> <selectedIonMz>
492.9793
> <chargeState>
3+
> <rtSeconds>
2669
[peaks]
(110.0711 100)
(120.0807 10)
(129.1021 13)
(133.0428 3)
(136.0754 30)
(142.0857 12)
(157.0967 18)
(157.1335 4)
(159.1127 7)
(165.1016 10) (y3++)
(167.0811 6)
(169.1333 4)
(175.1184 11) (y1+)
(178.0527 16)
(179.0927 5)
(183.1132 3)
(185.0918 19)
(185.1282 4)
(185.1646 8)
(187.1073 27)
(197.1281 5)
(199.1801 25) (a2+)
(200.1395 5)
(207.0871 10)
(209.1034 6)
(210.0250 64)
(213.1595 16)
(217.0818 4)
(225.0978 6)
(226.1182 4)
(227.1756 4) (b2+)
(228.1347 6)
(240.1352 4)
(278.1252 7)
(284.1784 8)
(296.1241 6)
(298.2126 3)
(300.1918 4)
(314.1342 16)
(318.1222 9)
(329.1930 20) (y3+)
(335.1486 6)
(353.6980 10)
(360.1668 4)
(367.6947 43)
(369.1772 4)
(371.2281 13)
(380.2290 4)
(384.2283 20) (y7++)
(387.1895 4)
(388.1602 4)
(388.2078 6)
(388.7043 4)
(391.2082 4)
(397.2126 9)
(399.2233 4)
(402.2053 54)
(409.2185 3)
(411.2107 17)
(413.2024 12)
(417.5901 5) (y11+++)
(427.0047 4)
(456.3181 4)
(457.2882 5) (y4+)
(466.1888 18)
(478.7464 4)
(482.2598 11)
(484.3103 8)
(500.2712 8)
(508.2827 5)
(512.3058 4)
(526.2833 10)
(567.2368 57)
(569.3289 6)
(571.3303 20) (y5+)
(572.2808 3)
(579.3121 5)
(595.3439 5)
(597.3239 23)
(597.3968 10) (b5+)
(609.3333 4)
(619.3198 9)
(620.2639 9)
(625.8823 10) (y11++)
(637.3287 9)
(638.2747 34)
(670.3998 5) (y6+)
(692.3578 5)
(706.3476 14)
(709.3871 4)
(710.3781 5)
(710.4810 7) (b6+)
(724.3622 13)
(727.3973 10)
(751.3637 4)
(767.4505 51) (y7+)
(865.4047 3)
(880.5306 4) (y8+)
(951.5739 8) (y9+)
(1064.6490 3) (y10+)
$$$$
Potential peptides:
* IIK(cm)LAIPVNKPGR [fair, 75%]

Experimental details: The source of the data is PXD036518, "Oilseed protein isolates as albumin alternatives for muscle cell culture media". The sample: organism: Glycine max; material: soybean protein isolate; extract: alkaline extraction, acid precipitation, soluble at pH 7.2, ultrafiltration 3 kDa. The proteins had been digested by trypsin. The spectra come from Orbitrap Exploris 480, and fragmentation was by HCD.